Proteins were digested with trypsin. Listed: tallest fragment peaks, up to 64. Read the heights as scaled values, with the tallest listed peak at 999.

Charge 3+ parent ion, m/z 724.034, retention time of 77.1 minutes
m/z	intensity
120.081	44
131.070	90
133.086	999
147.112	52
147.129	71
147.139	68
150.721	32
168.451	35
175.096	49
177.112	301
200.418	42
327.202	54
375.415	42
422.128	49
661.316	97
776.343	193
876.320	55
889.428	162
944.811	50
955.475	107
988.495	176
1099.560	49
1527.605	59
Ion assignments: 661.316 y5; 776.343 y6; 889.428 y7; 988.495 y8; 327.202 b3; 955.475 b9
Interpretation: VVQVGDEVEVQVLDIDEER
Est. probability: 90%
Modifications: none
Bond coverage: 6 of 18
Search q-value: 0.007
Precursor neutral mass: 2169.080 Da